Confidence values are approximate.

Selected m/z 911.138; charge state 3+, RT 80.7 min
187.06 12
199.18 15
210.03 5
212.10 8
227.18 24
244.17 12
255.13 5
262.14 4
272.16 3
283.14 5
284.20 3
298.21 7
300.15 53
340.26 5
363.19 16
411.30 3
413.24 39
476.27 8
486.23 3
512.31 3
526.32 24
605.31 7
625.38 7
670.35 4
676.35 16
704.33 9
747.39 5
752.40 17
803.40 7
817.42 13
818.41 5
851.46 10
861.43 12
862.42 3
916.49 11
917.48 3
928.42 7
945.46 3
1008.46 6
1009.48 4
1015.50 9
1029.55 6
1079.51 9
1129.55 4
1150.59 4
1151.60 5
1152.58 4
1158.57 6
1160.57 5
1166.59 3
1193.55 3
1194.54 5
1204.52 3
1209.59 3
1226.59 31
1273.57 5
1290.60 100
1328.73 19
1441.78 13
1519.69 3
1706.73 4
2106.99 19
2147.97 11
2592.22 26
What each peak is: 262.14 (y2+); 363.19 (y3+); 476.27 (y4+); 605.31 (y5+); 676.35 (y6+); 747.39 (y7+); 861.43 (y8+); 1008.46 (y9+); 1079.51 (y10+); 1193.55 (y11+); 1290.60 (y12+); 2106.99 (y19+); 300.15 (b3+); 413.24 (b4+); 526.32 (b5+); 625.38 (b6+); 1328.73 (b12+); 1441.78 (b13+); 1015.50 (y10-CH4SO+); 1129.55 (y11-CH4SO+); 1226.59 (y12-CH4SO+); 1273.57 (y12-NH3+); 272.16 (a3+); 199.18 (int. LL-CO); 212.10 (int. PN); 227.18 (int. LL); 283.14 (int. PNA); 298.21 (int. ALL); 340.26 (int. LLL); 411.30 (int. ALLL); 486.23 (int. NKQD)
Top hit: DALLLVFANKQDLPNAM[Oxidation]NAAEITDK, high, 99%
PTMs: oxidation on M17 | Explained intensity: 69% | Bond coverage: 16 of 24 | Species: Sordaria macrospora | Observed mass: 2730.392 Da | Residues the ladder does not order: D1-L3, F7-D12, D24-K25

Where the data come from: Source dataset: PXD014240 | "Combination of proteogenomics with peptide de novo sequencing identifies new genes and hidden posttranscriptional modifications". This sample is of Sordaria macrospora origin. Sample details: strain: R19027 (wild type); genotype: wild type; genome: PRJNA391581; material: mycelium; time: 7 days; medium: BMM liquid medium; method: trypsin digestion, pH 8. Proteins were digested with trypsin.